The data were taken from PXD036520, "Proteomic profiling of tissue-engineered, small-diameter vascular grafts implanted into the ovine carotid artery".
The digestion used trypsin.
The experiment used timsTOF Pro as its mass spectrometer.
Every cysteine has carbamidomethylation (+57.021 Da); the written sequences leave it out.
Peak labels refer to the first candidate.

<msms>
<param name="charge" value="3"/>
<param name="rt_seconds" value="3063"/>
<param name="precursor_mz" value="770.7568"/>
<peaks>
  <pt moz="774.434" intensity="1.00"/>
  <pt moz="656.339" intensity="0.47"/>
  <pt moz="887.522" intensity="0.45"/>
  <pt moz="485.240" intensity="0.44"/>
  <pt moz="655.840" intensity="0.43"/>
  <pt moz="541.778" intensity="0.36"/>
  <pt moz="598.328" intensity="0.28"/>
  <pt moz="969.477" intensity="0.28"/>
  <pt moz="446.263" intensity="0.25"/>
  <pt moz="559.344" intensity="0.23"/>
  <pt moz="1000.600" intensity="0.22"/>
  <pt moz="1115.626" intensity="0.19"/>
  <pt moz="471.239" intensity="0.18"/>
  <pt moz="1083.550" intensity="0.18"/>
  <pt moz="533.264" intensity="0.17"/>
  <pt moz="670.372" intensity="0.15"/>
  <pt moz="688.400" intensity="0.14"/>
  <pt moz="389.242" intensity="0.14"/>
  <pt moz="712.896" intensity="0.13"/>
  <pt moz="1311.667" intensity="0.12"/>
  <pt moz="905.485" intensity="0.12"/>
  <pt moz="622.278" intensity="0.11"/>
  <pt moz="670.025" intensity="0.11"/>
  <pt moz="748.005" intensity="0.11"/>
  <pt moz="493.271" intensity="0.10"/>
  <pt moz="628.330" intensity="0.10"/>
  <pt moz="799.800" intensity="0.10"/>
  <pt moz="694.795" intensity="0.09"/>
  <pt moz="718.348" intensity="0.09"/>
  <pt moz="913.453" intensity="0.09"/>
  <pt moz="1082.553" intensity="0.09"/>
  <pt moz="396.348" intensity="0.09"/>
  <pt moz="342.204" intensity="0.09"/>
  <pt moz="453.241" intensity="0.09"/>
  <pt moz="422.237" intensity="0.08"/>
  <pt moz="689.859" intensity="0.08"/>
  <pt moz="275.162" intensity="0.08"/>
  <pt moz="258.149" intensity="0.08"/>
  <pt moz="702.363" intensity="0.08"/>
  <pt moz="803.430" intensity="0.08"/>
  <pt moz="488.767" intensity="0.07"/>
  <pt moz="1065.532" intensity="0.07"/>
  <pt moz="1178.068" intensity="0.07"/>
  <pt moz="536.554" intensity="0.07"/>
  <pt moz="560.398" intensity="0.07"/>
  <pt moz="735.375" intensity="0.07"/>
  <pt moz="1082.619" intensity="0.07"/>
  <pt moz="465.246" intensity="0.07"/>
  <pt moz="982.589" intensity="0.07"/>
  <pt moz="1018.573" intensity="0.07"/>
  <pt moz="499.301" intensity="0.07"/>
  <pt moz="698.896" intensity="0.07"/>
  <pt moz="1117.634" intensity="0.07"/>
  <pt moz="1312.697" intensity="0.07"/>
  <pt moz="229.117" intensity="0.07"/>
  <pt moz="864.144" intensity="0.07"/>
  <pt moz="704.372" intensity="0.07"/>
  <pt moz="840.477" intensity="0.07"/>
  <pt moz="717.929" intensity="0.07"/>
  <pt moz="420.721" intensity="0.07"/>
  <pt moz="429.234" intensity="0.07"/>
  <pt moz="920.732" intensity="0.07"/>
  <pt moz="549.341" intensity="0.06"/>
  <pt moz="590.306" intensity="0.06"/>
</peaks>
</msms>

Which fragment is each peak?
y3 +IEK at 389.242, y4 +G at 446.263, y5 +L at 559.344, y7 +SQ at 774.434, y8 +L at 887.522, y9 +I at 1000.600, y10 +D at 1115.626, b7(2+) at 420.721, b8 +E at 969.477, b8(2+) at 485.240, b9 +L at 1082.553, b9(2+) at 541.778, b10(2+) +I at 598.328, b11(2+) +D at 655.840, y2-H2O at 258.149, y4-NH3 at 429.234, y6-NH3 at 670.372, y9-H2O at 982.589, b9-NH3 at 1065.532, b9-NH3(2+) at 533.264, b14-H2O(2+) at 803.430, int ID at 229.117, int LID at 342.204, b11(2+) isotope at 656.339

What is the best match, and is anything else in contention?
FSIKSNYELIDILSQLGIEK 99%

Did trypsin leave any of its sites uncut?
No cut occurred after K4, so the count is 1.